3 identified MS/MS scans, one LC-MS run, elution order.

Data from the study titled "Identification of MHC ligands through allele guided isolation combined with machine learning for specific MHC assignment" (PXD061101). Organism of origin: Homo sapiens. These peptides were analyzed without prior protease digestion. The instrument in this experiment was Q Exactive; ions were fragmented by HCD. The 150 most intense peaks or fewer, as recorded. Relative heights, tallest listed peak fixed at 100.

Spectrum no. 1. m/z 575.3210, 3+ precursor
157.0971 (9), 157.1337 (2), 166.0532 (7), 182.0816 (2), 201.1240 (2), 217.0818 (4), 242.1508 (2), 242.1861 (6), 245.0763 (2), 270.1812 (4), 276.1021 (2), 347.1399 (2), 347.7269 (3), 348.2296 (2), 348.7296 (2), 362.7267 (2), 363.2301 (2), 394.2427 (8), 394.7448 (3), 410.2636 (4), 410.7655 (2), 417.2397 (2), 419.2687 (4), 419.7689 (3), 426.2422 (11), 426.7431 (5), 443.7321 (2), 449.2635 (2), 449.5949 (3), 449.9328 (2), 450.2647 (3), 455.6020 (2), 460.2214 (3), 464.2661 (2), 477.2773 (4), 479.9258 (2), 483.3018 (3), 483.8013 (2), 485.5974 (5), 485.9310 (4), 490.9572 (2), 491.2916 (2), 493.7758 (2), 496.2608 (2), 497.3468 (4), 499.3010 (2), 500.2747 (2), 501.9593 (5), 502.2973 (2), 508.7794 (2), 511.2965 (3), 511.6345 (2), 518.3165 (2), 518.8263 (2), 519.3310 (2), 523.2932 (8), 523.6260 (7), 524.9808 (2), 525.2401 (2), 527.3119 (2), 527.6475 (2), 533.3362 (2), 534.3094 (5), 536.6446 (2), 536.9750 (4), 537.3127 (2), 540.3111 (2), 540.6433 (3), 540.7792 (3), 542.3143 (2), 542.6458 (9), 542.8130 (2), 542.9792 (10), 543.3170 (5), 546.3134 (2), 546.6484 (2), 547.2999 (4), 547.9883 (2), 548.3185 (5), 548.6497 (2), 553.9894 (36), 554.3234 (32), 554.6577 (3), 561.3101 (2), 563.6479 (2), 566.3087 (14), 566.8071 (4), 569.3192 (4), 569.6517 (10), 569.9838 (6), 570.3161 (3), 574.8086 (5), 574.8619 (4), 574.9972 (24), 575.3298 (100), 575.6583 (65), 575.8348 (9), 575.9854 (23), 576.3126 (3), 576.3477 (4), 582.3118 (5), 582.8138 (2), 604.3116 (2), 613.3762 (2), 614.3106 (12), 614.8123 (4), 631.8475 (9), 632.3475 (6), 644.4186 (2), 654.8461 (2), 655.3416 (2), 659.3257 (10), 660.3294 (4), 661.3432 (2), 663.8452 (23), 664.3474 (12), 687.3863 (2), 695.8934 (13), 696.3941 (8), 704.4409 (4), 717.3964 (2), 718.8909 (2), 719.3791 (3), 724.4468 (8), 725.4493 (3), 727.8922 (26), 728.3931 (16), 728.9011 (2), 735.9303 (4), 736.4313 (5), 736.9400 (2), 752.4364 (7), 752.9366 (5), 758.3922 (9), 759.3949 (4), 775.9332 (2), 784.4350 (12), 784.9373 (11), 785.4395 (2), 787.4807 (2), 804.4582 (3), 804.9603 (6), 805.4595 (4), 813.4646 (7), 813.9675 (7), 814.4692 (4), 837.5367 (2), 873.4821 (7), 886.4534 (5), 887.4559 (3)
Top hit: GVIKVFNDM(ox)KVRKSS (firm, 99%)
Intensity explained: 41%; Protein match: Cofilin-1 (CFL1, P23528)
Fragment matches: b2 (157.0971) | a3 (242.1861) | b3 (270.1812) | y7-CH4SO²⁺ (394.2427) | y7-CH4SO²⁺ 13C (394.7448) | y7-H2O²⁺ (417.2397) | y7²⁺ (426.2422) | y7²⁺ 13C (426.7431) | y4 (477.2773) | y12³⁺ (485.5974) | y12³⁺ 13C (485.9310) | b5 (497.3468) | y9-CH4SO²⁺ (508.7794) | y13³⁺ (523.2932) | y13³⁺ 13C (523.6260) | y9²⁺ (540.7792) | prec-CH4SO³⁺ (553.9894) | prec-CH4SO³⁺ 13C (554.3234) | prec-CH4SO³⁺ 13C2 (554.6577) | prec-H2O³⁺ (569.3192) | prec-NH3³⁺ (569.6517) | prec-NH3³⁺ 13C (569.9838) | prec-NH3³⁺ 13C2 (570.3161) | y10-CH4SO²⁺ (582.3118) | y10-CH4SO²⁺ 13C (582.8138) | y10²⁺ (614.3106) | y10²⁺ 13C (614.8123) | y11-CH4SO²⁺ (631.8475) | y11-CH4SO²⁺ 13C (632.3475) | b6 (644.4186) | y11-H2O²⁺ (654.8461) | y11²⁺ (663.8452) | y11²⁺ 13C (664.3474) | y12-CH4SO²⁺ (695.8934) | y12-CH4SO²⁺ 13C (696.3941) | y6 (704.4409) | y12-H2O²⁺ (718.8909) | y12-NH3²⁺ (719.3791) | y12²⁺ (727.8922) | y12²⁺ 13C (728.3931) | y12²⁺ 13C2 (728.9011) | y13-CH4SO²⁺ (752.4364) | y13-CH4SO²⁺ 13C (752.9366) | y13²⁺ (784.4350) | y13²⁺ 13C (784.9373) | y13²⁺ 13C2 (785.4395) | y7-CH4SO (787.4807) | b8 (873.4821)

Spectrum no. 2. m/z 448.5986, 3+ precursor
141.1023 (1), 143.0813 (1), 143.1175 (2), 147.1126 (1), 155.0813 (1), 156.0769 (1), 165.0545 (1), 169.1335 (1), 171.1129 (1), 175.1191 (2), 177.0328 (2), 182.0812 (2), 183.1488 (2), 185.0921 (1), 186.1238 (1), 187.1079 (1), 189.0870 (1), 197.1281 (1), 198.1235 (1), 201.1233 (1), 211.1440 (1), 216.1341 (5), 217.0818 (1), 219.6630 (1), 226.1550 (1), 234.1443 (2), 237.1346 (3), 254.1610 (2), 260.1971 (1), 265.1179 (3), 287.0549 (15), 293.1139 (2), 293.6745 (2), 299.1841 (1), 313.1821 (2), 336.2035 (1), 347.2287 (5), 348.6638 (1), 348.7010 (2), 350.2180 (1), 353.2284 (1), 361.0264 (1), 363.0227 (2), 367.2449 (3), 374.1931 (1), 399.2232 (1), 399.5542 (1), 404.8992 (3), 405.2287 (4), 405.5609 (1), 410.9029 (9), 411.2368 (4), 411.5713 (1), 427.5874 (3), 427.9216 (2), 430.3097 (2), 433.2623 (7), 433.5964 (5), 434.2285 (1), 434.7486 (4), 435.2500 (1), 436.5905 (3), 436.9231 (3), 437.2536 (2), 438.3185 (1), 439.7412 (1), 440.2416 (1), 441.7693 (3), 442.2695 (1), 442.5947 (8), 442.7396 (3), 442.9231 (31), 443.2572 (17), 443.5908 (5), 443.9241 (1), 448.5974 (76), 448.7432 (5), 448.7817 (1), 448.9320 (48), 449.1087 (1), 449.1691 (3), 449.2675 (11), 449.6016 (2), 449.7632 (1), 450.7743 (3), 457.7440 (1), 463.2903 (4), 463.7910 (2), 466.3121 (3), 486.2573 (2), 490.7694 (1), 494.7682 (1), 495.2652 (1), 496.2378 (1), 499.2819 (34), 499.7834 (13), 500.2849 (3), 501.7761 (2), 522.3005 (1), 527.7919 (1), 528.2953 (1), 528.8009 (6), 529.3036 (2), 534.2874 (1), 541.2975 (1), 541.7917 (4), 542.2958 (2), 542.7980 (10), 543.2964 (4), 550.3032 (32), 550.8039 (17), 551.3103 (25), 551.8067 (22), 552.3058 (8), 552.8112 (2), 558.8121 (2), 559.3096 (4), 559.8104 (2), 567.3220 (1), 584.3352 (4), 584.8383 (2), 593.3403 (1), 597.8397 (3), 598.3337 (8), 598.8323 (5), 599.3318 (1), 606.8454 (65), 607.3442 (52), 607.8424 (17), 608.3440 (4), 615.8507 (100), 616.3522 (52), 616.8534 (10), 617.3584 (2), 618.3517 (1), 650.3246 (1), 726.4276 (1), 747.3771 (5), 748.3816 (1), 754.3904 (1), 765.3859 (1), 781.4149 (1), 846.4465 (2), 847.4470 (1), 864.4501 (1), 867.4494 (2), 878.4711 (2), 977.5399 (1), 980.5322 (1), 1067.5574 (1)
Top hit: LPRVPYRDSKL (firm, 99%)
Intensity explained: 70%; Protein match: Kinesin-like protein KIF22 (KIF22, Q14807)
Fragment matches: int. VP-CO (169.1335) | b3-H2O²⁺ (175.1191) | a2 (183.1488) | int. VP (197.1281) | int. SK-H2O (198.1235) | b2 (211.1440) | int. SK (216.1341) | int. PR (254.1610) | y2 (260.1971) | y3 (347.2287) | b3-NH3 (350.2180) | int. PRV (353.2284) | b3 (367.2449) | y10³⁺ (410.9029) | y10³⁺ 13C (411.2368) | y10³⁺ 13C2 (411.5713) | a4 (438.3185) | y7²⁺ (439.7412) | y7²⁺ 13C (440.2416) | b7²⁺ (441.7693) | b7²⁺ 13C (442.2695) | prec-H2O³⁺ (442.5947) | prec-NH3³⁺ (442.9231) | prec-NH3³⁺ 13C (443.2572) | prec-NH3³⁺ 13C2 (443.5908) | prec-NH3³⁺ 13C3 (443.9241) | prec³⁺ (448.5974) | prec³⁺ 13C (448.9320) | prec³⁺ 13C2 (449.2675) | prec³⁺ 13C3 (449.6016) | b4 (466.3121) | b8-NH3²⁺ (490.7694) | b8²⁺ (499.2819) | b8²⁺ 13C (499.7834) | b8²⁺ 13C2 (500.2849) | b9-NH3²⁺ (534.2874) | b9²⁺ (542.7980) | b9²⁺ 13C (543.2964) | y9-NH3²⁺ (558.8121) | y9²⁺ (567.3220) | b10-H2O²⁺ (597.8397) | b10-NH3²⁺ (598.3337) | b10-NH3²⁺ 13C (598.8323) | b10-NH3²⁺ 13C2 (599.3318) | b10²⁺ (606.8454) | b10²⁺ 13C (607.3442) | b10²⁺ 13C2 (607.8424) | b10²⁺ 13C3 (608.3440) | y10²⁺ (615.8507) | y10²⁺ 13C (616.3522) | y10²⁺ 13C2 (616.8534) | y10²⁺ 13C3 (617.3584) | y5 (618.3517) | b6 (726.4276) | int. PYRDSK (747.3771) | int. PYRDSK 13C (748.3816) | y6 (781.4149) | y7 (878.4711) | y8 (977.5399) | b8-NH3 (980.5322) | b9-NH3 (1067.5574)

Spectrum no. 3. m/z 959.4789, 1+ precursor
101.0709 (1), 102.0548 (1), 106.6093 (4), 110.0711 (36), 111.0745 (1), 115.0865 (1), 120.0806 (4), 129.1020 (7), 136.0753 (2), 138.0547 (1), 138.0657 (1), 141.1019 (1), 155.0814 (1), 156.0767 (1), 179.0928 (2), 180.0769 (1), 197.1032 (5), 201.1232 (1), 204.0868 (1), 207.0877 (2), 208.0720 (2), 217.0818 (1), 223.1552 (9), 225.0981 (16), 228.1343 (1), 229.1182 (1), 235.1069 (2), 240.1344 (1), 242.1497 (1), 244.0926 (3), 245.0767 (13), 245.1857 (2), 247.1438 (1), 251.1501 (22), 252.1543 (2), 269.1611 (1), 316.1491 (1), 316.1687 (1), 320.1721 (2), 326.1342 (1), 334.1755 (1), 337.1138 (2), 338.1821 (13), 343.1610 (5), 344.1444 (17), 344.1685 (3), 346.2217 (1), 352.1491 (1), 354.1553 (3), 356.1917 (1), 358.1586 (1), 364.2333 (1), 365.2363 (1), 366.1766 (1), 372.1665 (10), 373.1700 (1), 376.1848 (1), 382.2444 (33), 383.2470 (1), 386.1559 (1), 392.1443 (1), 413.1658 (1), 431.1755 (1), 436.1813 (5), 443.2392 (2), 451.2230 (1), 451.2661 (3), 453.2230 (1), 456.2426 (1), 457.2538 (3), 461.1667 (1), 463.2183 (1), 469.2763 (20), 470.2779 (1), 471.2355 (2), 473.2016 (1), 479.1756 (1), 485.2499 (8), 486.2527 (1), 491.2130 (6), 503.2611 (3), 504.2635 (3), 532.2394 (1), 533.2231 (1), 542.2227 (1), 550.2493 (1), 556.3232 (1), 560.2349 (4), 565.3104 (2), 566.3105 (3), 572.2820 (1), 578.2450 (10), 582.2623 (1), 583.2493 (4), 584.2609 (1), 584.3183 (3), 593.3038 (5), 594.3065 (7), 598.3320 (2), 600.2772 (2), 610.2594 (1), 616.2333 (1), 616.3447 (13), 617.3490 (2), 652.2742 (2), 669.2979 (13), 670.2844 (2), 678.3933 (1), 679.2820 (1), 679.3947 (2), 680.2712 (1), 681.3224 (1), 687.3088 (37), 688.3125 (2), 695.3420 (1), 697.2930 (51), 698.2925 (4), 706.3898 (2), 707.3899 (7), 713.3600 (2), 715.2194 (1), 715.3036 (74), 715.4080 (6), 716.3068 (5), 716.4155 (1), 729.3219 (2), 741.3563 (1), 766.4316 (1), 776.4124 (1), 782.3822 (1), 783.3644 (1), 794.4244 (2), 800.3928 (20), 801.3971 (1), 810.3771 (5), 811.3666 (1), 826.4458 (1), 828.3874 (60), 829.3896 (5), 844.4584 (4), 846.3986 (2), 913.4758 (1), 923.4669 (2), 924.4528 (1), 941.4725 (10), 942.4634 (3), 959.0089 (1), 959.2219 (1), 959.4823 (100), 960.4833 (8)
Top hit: DEVFSHIL (firm, 99%)
Intensity explained: 82%; Protein match: MHC class II transactivator (CIITA, P33076)
Fragment matches: immonium E (102.0548) | immonium H (110.0711) | immonium H 13C (111.0745) | immonium F (120.0806) | int. SH-CO (197.1032) | int. EV-CO (201.1232) | int. SH-H2O (207.0877) | a2 (217.0818) | int. HI-CO (223.1552) | int. SH (225.0981) | int. EV (229.1182) | int. FS (235.1069) | b2 (245.0767) | y2 (245.1857) | int. VF (247.1438) | int. HI (251.1501) | int. HI 13C (252.1543) | a3 (316.1491) | int. SHI-H2O (320.1721) | int. VFS (334.1755) | int. SHI (338.1821) | b3 (344.1444) | int. FSH-H2O (354.1553) | y3-H2O (364.2333) | int. FSH (372.1665) | int. FSH 13C (373.1700) | int. EVF (376.1848) | y3 (382.2444) | y3 13C (383.2470) | y4-H2O (451.2661) | a4 (463.2183) | y4 (469.2763) | y4 13C (470.2779) | int. VFSH (471.2355) | b4-H2O (473.2016) | int. FSHI (485.2499) | int. FSHI 13C (486.2527) | b4 (491.2130) | a5 (550.2493) | b5-H2O (560.2349) | b5 (578.2450) | y5-H2O (598.3320) | y5 (616.3447) | y5 13C (617.3490) | a6 (687.3088) | a6 13C (688.3125) | b6-H2O (697.2930) | b6-H2O 13C (698.2925) | b6 (715.3036) | y6 (715.4080) | b6 13C (716.3068) | y6 13C (716.4155) | a7 (800.3928) | a7 13C (801.3971) | b7-H2O (810.3771) | y7-H2O (826.4458) | b7 (828.3874) | b7 13C (829.3896) | y7 (844.4584) | prec-H2O (941.4725) | prec-NH3 (942.4634) | prec (959.4823) | prec 13C (960.4833)